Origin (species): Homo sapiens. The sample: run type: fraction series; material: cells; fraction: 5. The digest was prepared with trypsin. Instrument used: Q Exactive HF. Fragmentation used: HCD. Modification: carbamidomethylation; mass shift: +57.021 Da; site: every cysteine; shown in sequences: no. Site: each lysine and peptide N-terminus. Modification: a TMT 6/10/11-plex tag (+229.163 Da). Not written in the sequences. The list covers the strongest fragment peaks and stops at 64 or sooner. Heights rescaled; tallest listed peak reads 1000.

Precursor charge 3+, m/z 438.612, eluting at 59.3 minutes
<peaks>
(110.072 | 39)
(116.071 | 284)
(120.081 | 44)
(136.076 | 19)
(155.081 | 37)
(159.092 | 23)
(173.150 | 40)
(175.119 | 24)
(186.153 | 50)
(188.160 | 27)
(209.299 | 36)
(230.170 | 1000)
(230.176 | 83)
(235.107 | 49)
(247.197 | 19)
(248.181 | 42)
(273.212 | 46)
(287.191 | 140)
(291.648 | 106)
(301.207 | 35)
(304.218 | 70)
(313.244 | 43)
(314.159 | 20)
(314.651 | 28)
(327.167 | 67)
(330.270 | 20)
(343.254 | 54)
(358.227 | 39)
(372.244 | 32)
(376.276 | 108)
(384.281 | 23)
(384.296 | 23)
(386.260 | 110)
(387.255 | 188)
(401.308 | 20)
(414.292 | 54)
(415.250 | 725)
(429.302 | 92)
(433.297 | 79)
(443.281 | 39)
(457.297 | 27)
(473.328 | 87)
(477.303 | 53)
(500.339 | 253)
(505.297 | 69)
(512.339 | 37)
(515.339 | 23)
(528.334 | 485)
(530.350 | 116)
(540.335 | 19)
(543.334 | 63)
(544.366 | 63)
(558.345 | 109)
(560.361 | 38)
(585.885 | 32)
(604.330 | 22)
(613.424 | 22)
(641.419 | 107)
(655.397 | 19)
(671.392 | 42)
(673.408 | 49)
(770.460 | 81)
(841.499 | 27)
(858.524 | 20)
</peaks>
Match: GQLLEAKP [0.99]
Chemical formula: C54[13C]8H106N12[15N]2O16 | Theoretical neutral mass: 1312.8120 Da | Bond coverage: 7 of 7 | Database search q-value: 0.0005 | Protein's organism: Homo sapiens
Fragment ions: whole tag at 230.17, b2 at 415.25, b3 at 528.33, y1 at 116.07, a3 at 500.34, a2 at 387.26, b1 at 287.19, EAK internal at 558.35, b4 at 641.42, AK internal at 429.30, y2 at 473.33, b5 at 770.46, y3 at 544.37, y4 at 673.41, b6 at 841.50, a4 at 613.42, AK-CO internal at 401.31, y4-H2O at 655.40, EAK-H2O internal at 540.34